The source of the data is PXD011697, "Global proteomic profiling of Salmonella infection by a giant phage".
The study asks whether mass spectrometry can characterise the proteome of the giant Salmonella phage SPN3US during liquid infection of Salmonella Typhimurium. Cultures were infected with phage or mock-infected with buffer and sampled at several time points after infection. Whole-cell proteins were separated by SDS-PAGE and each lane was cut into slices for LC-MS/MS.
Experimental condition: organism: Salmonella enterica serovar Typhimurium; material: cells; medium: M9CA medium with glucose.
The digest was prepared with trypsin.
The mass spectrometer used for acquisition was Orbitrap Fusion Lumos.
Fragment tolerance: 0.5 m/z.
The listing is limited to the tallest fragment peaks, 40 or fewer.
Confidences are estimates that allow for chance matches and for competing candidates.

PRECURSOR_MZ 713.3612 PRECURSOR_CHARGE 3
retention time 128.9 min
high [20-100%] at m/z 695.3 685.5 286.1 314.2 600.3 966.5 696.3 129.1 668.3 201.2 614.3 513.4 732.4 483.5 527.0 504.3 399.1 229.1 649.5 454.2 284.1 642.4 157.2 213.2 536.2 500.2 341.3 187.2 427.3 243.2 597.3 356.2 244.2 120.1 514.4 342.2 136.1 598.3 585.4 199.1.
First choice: GVEMVEILSTLSM[Oxidation]DIDTLR
ID confidence: tentative
Also possible: GVEMVEILSTLSM[Oxidation]DLDTLR - tentative
Mass alone cannot separate the I and L versions.
Neutral mass: 2137.062 Da
Peaks accounted for for the leading candidate:
286.1 → b3
966.5 → y8
129.1 → a2
732.4 → y6
504.3 → y4
157.2 → b2 or y1-H2O